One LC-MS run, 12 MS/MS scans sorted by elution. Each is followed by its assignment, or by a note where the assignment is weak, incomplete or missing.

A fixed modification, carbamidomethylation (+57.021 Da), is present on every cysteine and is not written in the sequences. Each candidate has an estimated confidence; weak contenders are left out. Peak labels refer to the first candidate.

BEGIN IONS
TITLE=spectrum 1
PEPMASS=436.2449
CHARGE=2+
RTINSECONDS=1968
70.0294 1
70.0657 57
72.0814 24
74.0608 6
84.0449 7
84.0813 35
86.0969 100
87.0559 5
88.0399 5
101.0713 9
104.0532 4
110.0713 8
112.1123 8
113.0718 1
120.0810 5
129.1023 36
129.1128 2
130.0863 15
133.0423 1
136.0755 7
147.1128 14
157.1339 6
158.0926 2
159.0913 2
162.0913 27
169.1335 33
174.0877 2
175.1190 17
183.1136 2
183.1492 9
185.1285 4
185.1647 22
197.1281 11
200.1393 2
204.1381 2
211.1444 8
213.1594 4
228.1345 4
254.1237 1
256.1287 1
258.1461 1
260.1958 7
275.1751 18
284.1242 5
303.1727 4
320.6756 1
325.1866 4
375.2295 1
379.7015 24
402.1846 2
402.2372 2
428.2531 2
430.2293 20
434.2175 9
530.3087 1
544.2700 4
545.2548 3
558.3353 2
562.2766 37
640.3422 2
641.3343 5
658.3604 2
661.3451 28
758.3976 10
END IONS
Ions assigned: 175.1190: y1; 434.2175: y3; 562.2766: y4; 661.3451: y5; 758.3976: y6; 379.7015: y6^2; 211.1444: b2; 158.0926: y1-NH3; 544.2700: y4-H2O; 545.2548: y4-NH3; 183.1492: a2; 169.1335: int PV-CO; 197.1281: int PV; 200.1393: int VQ-CO; 228.1345: int VQ; 325.1866: int PVQ; 70.0657: imm(P); 72.0814: imm(V); 84.0449: imm(Q-NH3); 86.0969: imm(L/I); 101.0713: imm(Q); 104.0532: imm(M); 129.1128: imm(R)
Top candidate: LPVQMQR [0.99]
Bond coverage: 5 of 6

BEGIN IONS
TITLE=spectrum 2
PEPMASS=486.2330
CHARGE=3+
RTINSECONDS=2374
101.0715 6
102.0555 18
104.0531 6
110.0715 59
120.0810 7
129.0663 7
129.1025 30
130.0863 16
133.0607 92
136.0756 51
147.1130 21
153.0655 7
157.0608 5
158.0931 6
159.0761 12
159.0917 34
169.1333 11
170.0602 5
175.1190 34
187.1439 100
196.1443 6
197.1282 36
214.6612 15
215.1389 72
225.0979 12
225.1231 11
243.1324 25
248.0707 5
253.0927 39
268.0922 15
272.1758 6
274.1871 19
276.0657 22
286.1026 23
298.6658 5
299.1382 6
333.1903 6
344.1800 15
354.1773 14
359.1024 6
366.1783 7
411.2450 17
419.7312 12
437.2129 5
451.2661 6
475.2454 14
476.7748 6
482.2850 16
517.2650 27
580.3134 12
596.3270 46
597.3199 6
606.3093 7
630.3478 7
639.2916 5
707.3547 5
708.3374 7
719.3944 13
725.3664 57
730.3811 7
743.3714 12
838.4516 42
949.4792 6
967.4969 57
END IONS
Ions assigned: 175.1190: y1; 274.1871: y2; 411.2450: y3; 482.2850: y4; 596.3270: y5; 298.6658: y5^2; 725.3664: y6; 838.4516: y7; 419.7312: y7^2; 967.4969: y8; 276.0657: b2; 158.0931: y1-NH3; 707.3547: y6-H2O; 708.3374: y6-NH3; 354.1773: y6-H2O^2; 949.4792: y8-H2O; 475.2454: y8-H2O^2; 359.1024: b3-H2O; 248.0707: a2; 344.1800: int TIE; 102.0555: imm(E); 110.0715: imm(H)
Top candidate: DCTIEIENAHVR [0.99]
Bond coverage: 9 of 11

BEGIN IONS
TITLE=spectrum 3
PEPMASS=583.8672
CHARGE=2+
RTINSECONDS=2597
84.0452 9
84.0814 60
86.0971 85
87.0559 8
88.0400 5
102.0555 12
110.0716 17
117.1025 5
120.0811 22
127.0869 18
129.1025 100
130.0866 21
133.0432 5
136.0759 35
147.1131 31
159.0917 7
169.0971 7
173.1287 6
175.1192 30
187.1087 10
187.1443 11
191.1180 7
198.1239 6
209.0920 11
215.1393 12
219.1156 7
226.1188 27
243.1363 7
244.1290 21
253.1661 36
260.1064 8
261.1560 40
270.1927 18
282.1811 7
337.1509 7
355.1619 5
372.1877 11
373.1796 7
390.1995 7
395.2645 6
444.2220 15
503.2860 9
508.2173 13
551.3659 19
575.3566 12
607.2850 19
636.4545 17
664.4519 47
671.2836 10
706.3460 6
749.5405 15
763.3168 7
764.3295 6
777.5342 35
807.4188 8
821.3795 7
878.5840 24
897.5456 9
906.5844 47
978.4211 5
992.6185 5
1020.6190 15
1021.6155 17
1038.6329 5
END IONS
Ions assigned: 147.1131: y1; 261.1560: y2; 390.1995: y3; 503.2860: y4; 897.5456: y8; 270.1927: b2; 551.3659: b5; 664.4519: b6; 777.5342: b7; 906.5844: b8; 1020.6190: b9; 129.1025: y1-H2O; 130.0866: y1-NH3; 244.1290: y2-NH3; 372.1877: y3-H2O; 253.1661: b2-NH3; 636.4545: a6; 749.5405: a7; 878.5840: a8; 575.3566: parent-NH3^2; 169.0971: int PA; 215.1393: int LE-CO; 243.1363: int LE; 282.1811: int PAL; 395.2645: int PALI; 84.0452: imm(E-H2O); 84.0814: imm(K-NH3); 86.0971: imm(L/I); 87.0559: imm(N); 102.0555: imm(E); 1021.6155: b9+i
Top candidate: LRPALILENK [0.99]
Bond coverage: 6 of 9

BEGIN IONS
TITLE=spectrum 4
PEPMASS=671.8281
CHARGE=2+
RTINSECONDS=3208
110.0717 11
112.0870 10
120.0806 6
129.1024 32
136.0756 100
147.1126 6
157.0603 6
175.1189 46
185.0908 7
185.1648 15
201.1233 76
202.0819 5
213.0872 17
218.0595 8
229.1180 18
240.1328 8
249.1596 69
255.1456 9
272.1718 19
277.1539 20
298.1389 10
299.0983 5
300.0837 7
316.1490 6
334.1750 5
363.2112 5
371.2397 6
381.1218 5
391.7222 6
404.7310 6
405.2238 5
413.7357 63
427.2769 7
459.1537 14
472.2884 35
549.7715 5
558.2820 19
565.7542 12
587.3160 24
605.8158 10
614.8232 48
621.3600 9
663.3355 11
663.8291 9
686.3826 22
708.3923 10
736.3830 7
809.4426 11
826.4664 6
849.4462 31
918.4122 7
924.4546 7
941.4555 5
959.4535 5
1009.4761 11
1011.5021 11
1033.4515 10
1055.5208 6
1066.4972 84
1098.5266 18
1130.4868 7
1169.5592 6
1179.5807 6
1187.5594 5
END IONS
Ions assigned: 147.1126: y1; 918.4122: y8; 1033.4515: y9; 1130.4868: y10; 565.7542: y10^2; 129.1024: y1-H2O; 558.2820: y5-NH3; 185.1648: a2
Top candidate: LVPDMDPAEVEK [0.90]
Bond coverage: 4 of 11

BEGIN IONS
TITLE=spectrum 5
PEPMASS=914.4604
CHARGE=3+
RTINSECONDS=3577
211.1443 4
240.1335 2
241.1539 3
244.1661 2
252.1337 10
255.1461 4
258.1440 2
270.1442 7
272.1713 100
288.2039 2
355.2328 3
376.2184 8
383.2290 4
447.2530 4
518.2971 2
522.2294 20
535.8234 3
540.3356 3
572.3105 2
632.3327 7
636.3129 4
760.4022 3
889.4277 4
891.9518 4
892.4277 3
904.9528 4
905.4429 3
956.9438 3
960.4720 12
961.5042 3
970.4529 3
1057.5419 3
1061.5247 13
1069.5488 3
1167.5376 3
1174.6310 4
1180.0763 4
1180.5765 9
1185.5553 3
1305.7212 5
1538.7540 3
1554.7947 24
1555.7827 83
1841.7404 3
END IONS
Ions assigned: 376.2184: y3; 447.2530: y4; 518.2971: y5; 632.3327: y6; 760.4022: y7; 889.4277: y8; 960.4720: y9; 1061.5247: y10; 1180.0763: y22^2; 270.1442: b3; 383.2290: b4; 258.1440: y2-NH3; 636.3129: y12-NH3^2; 252.1337: b3-H2O; 355.2328: a4; 1180.5765: y22^2+i
Top candidate: ATPLPPPPSYTETTNLTAEQNAATQK [0.90]
Bond coverage: 10 of 25

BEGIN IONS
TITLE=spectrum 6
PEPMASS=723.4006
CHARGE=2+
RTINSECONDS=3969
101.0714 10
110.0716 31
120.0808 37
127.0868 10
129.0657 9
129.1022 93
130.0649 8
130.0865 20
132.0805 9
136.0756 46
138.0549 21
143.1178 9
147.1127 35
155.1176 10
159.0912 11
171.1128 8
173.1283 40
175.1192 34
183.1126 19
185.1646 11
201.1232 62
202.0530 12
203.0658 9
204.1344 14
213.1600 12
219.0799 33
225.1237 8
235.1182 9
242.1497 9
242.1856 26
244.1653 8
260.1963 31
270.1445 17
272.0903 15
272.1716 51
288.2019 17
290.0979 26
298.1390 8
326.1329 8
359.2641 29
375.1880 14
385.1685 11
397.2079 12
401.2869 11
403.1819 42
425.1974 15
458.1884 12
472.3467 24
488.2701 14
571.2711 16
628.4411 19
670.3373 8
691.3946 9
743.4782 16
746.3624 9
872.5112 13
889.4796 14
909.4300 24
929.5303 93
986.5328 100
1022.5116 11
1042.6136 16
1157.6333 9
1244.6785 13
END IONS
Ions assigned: 175.1192: y1; 288.2019: y2; 401.2869: y3; 889.4796: y7; 986.5328: y8; 219.0799: b2; 691.3946: parent-CH4SO^2
Top candidate: AM[Oxidation]LKPEIMDLIR [0.80]

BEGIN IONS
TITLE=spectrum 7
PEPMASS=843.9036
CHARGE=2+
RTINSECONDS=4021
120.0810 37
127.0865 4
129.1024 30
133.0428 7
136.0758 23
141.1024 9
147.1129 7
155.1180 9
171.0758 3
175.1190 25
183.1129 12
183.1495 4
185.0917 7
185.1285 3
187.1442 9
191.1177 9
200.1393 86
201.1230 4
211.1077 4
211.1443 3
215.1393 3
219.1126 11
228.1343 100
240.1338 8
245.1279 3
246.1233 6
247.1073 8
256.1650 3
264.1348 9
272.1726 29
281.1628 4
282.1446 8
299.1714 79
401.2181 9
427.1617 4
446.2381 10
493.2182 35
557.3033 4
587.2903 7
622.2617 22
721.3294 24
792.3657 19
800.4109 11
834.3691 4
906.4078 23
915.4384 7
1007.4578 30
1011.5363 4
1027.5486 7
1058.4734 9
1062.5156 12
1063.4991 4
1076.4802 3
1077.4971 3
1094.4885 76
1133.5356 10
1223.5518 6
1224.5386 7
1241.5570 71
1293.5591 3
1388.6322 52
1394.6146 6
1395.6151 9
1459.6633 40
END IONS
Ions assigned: 175.1190: y1; 493.2182: y4; 622.2617: y5; 721.3294: y6; 792.3657: y7; 906.4078: y8; 1007.4578: y9; 1094.4885: y10; 1241.5570: y11; 1388.6322: y12; 1459.6633: y13; 228.1343: b2; 299.1714: b3; 446.2381: b4; 1076.4802: y10-H2O; 1223.5518: y11-H2O; 1224.5386: y11-NH3; 211.1077: b2-NH3; 281.1628: b3-H2O; 282.1446: b3-NH3; 200.1393: a2; 185.1285: int IA; 191.1177: int AF-CO; 219.1126: int AF; 120.0810: imm(F); 133.0428: imm(C(cam))
Top candidate: NIAFFSTNAVEGTCR [0.90]
Bond coverage: 11 of 14

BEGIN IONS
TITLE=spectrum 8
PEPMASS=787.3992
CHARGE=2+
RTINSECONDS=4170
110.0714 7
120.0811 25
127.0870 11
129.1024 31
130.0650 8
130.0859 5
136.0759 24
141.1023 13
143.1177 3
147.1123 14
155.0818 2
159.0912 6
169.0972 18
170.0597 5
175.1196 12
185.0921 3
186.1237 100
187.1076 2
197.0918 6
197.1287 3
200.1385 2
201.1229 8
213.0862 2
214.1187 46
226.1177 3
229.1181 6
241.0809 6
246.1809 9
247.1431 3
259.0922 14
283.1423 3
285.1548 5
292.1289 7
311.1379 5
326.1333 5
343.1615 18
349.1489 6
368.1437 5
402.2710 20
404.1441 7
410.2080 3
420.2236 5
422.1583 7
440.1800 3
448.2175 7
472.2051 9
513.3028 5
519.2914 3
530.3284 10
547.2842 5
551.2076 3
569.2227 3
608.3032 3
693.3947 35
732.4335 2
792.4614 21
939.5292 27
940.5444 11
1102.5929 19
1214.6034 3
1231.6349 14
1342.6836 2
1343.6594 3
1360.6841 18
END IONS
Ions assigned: 147.1123: y1; 246.1809: y2; 402.2710: y4; 530.3284: y5; 693.3947: y6; 792.4614: y7; 939.5292: y8; 1102.5929: y9; 1231.6349: y10; 1360.6841: y11; 214.1187: b2; 343.1615: b3; 472.2051: b4; 129.1024: y1-H2O; 130.0859: y1-NH3; 513.3028: y5-NH3; 1214.6034: y10-NH3; 1343.6594: y11-NH3; 197.0918: b2-NH3; 326.1333: b3-NH3; 186.1237: a2; 201.1229: int VE-CO; 229.1181: int VE; 241.0809: int EE-H2O; 247.1431: int FV; 259.0922: int EE; 283.1423: int YF-CO; 285.1548: int QGV; 292.1289: int YQ; 311.1379: int YF; 349.1489: int YQG; 404.1441: int EEY-H2O; 410.2080: int YFV; 422.1583: int EEY; 440.1800: int EYF; 448.2175: int VYQG; 569.2227: int EEYF; 120.0811: imm(F); 136.0759: imm(Y)
Top candidate: NVEEYFVYQGVVK [0.99]
Bond coverage: 10 of 12

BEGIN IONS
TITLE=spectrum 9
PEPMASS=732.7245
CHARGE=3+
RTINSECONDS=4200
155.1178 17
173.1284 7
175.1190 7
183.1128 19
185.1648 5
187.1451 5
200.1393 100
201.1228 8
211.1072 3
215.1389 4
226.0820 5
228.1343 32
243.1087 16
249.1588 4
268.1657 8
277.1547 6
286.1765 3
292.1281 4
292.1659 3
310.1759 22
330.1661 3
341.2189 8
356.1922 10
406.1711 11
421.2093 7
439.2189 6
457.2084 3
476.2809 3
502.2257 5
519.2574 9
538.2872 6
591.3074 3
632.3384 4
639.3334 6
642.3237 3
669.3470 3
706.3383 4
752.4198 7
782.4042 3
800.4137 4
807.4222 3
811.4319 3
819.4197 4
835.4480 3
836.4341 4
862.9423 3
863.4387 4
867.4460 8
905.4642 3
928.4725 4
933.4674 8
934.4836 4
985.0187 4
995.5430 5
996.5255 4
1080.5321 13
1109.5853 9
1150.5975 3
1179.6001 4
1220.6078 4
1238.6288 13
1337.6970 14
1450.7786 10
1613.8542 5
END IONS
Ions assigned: 310.1759: y2; 439.2189: y3; 538.2872: y4; 639.3334: y5; 752.4198: y6; 867.4460: y7; 995.5430: y8; 1109.5853: y9; 1238.6288: y10; 1337.6970: y11; 669.3470: y11^2; 1450.7786: y12; 1613.8542: y13; 807.4222: y13^2; 928.4725: y15^2; 985.0187: y16^2; 228.1343: b2; 341.2189: b3; 292.1659: y2-H2O; 421.2093: y3-H2O; 1220.6078: y10-H2O; 862.9423: y14-NH3^2; 211.1072: b2-NH3; 200.1393: a2; 173.1284: int TV-CO; 183.1128: int TV-H2O; 187.1451: int LT-CO; 201.1228: int TV; 215.1389: int LT; 243.1087: int NQ; 249.1588: int YL-CO; 277.1547: int YL; 292.1281: int QY; 330.1661: int DLT; 356.1922: int LNQ; 406.1711: int NQY; 519.2574: int LNQY; 863.4387: y14-NH3^2+i
Top candidate: NILNQYLVENKDLTVEYK [0.99]
Bond coverage: 14 of 17

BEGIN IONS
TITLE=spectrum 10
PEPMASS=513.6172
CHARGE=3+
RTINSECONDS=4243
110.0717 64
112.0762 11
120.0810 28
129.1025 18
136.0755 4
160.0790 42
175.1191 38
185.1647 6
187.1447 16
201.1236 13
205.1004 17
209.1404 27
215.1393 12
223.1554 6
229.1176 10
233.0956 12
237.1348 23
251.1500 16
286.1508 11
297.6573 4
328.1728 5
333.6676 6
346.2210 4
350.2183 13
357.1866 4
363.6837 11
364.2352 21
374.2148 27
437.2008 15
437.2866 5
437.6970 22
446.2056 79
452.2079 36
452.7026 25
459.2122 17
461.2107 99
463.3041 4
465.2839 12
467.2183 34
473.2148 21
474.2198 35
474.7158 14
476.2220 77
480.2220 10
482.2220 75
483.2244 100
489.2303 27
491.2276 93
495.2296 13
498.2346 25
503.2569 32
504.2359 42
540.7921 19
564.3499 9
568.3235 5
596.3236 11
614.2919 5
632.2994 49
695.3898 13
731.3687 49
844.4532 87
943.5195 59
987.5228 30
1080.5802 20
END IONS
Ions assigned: 175.1191: y1; 374.2148: y3; 503.2569: y4; 632.2994: y5; 731.3687: y6; 844.4532: y7; 943.5195: y8; 1080.5802: y9; 540.7921: y9^2; 233.0956: b2; 596.3236: b5; 695.3898: b6; 286.1508: y2-NH3; 357.1866: y3-NH3; 614.2919: y5-H2O; 328.1728: b3-H2O; 205.1004: a2; 568.3235: a5; 350.2183: int LHV; 364.2352: int LLH; 463.3041: int LLHV; 465.2839: int TLLH; 110.0717: imm(H)
Top candidate: MTLLHVLVEEAQR [0.99]
Bond coverage: 9 of 12

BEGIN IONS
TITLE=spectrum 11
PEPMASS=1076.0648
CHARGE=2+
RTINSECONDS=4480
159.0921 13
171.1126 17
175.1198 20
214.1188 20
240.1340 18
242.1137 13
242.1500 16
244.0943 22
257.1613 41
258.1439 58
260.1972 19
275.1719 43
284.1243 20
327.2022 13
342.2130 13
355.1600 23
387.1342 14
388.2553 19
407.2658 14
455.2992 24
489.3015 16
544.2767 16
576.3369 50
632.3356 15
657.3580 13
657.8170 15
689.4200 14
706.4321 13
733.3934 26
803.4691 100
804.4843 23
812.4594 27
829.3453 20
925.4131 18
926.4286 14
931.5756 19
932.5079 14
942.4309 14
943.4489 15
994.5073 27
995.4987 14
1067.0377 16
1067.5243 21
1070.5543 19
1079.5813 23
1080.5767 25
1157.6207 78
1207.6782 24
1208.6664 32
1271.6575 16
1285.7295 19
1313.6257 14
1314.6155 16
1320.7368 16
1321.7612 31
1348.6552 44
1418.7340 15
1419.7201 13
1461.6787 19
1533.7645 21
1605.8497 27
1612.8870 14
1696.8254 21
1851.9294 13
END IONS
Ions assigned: 260.1972: y2; 407.2658: y3; 803.4691: y7; 932.5079: y8; 1157.6207: y10; 1271.6575: y11; 1418.7340: y12; 1533.7645: y13; 1696.8254: y14; 342.2130: b4; 455.2992: b5; 733.3934: b7; 994.5073: b9; 1348.6552: b12; 214.1188: int AAA; 284.1243: int EPG; 327.2022: int AAAL; 355.1600: int PQE; 544.2767: int PGELF; 657.3580: int PGELFL
Top candidate: KAAALYDFNPQEPGELFLK [0.99]
Bond coverage: 10 of 18
Probable second peptide in the scan: AVQDDNWLKNEFISTIQK, 2+, precursor 1075.05. Ions: 171.1126: b2; 275.1719: y2; 388.2553: y3; 489.3015: y4; 576.3369: y5; 689.4200: y6; 829.3453: b7; 942.4309: b8; 1079.5813: y9; 1207.6782: y10

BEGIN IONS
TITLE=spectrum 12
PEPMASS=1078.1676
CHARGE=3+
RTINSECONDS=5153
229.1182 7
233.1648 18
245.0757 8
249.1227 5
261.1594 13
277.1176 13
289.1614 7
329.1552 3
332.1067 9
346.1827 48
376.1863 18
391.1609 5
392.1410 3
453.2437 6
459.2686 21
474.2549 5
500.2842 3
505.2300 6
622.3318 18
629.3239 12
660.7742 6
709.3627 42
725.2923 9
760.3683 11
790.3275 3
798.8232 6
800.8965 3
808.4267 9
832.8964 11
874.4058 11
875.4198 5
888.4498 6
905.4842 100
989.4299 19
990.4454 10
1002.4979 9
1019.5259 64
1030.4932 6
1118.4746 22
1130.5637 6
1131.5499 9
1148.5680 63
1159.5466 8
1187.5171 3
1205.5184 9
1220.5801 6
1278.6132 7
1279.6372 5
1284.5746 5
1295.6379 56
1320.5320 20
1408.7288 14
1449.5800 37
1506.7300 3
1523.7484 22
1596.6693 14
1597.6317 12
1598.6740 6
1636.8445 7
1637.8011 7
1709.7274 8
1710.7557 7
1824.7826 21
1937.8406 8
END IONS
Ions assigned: 289.1614: y3; 346.1827: y4; 459.2686: y5; 622.3318: y6; 709.3627: y7; 808.4267: y8; 905.4842: y9; 453.2437: y9^2; 1019.5259: y10; 1148.5680: y11; 1295.6379: y12; 1408.7288: y13; 1523.7484: y14; 1636.8445: y15; 500.2842: b4; 629.3239: b5; 760.3683: b6; 874.4058: b7; 989.4299: b8; 1118.4746: b9; 1205.5184: b10; 1320.5320: b11; 660.7742: b11^2; 1449.5800: b12; 725.2923: b12^2; 1596.6693: b13; 798.8232: b13^2; 1709.7274: b14; 1824.7826: b15; 1937.8406: b16; 329.1552: y4-NH3; 888.4498: y9-NH3; 1002.4979: y10-NH3; 1130.5637: y11-H2O; 1131.5499: y11-NH3; 1278.6132: y12-NH3; 1506.7300: y14-NH3; 1187.5171: b10-H2O; 790.3275: b13-NH3^2; 229.1182: int LD; 233.1648: int FL-CO; 245.0757: int DE; 249.1227: int EF-CO; 261.1594: int FL; 277.1176: int EF; 332.1067: int DES; 376.1863: int FLD; 391.1609: int FEN; 505.2300: int DEFL
Top candidate: TIREEMNDESDEFLDLFENPVSYIGGGR [0.99]
Bond coverage: 22 of 27

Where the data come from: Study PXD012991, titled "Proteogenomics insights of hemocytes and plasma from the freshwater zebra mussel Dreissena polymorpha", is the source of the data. Species: Dreissena polymorpha. The peptides come from proteins digested with trypsin. Acquisition was done on Q Exactive.